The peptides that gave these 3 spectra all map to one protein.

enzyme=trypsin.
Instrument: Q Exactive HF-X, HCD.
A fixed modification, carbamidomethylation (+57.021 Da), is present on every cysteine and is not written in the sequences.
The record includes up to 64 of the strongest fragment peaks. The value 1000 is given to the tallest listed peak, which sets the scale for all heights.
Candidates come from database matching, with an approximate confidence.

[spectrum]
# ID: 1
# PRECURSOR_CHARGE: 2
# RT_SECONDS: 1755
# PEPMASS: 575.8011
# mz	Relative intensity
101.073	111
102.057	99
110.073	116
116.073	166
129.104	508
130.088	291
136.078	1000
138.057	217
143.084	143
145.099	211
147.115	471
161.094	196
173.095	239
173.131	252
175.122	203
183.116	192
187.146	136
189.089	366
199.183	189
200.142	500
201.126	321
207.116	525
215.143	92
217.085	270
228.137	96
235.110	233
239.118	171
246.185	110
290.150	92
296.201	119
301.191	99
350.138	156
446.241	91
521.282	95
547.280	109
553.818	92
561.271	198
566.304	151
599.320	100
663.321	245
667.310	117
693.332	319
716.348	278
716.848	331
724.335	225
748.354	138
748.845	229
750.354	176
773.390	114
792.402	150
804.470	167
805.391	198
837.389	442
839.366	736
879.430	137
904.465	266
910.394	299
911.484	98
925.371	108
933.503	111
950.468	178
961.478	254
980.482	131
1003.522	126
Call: VTISSPSM(ox)ANK
Conf.: 99%
Labelled peaks: 129.104 y1-H2O; 130.088 y1-NH3; 147.115 y1; 173.131 a2; 183.116 b2-H2O; 201.126 b2; 296.201 b3-H2O; 599.320 y6-CH4SO; 663.321 y6; 750.354 y7; 773.390 y8-CH4SO; 837.389 y8; 950.468 y9
Probably mixed in: TATSVGDIM(ox)NK (2+, m/z 576.79): 173.095 b2; 521.282 y4; 693.332 y6; 792.402 y7; 879.430 y8; 980.482 y9

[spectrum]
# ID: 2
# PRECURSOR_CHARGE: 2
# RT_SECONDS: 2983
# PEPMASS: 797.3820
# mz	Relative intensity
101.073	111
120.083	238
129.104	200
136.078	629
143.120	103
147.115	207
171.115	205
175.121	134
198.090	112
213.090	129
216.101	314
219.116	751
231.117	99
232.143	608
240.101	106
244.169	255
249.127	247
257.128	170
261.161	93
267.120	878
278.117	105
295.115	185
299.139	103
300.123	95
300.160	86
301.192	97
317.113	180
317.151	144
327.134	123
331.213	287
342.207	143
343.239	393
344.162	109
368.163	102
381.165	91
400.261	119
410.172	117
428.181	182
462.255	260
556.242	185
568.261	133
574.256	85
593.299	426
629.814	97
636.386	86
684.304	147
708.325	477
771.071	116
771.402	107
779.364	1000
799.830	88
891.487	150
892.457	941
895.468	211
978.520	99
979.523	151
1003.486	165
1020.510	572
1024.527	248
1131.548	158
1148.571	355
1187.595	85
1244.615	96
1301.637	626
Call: ETSQQQLADMMVGR
Conf.: 99%
Labelled peaks: 101.073 imm Q; 175.121 y1; 213.090 b2-H2O; 232.143 y2; 299.139 internal TSQ-H2O; 300.123 b3-H2O; 317.151 internal TSQ; 331.213 y3; 344.162 internal SQQ; 428.181 b4-H2O; 462.255 y4; 556.242 b5-H2O; 574.256 b5; 593.299 y5; 629.814 y11-H2O^2+; 684.304 b6-H2O; 708.325 y6; 779.364 y7; 892.457 y8; 1003.486 y9-NH3; 1020.510 y9; 1131.548 y10-NH3; 1148.571 y10
Probably mixed in: VAEENASPLLCFNK (2+, m/z 796.40): 147.115 y1; 171.115 b2; 261.161 y2; 300.160 b3; 568.261 y4; 891.487 y7; 978.520 y8

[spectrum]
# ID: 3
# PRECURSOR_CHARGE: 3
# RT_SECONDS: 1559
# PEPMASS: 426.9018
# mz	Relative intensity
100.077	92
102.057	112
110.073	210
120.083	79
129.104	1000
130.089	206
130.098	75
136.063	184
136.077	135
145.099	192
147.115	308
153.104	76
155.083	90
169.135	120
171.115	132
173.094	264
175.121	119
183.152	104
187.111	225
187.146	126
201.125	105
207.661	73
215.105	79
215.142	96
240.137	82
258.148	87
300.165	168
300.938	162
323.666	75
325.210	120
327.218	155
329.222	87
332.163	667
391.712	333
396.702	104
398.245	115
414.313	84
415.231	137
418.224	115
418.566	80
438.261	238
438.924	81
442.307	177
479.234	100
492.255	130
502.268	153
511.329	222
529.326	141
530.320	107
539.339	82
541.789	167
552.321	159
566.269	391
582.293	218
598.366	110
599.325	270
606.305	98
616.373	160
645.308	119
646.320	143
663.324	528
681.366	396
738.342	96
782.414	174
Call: KVTISSPSM(ox)ANK
Conf.: 99%
Labelled peaks: 129.104 y1-H2O; 130.089 y1-NH3; 147.115 y1; 300.165 y6-CH4SO^2+; 329.222 b3; 332.163 y6^2+; 414.313 a4; 415.231 y4-CH4SO; 442.307 b4; 479.234 y4; 502.268 y5-CH4SO; 511.329 b5-H2O; 566.269 y5; 598.366 b6-H2O; 599.325 y6-CH4SO; 616.373 b6; 645.308 y6-H2O; 663.324 y6

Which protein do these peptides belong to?
ABC transporter ATP-binding protein (RAK27_06520, A0AAW9K4L2, Carnobacterium maltaromaticum).

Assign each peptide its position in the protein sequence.
KVTISSPSMANK (61-72), VTISSPSMANK (62-72), ETSQQQLADMMVGR (220-233).

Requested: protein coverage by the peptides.
26 of 513 residues (5%).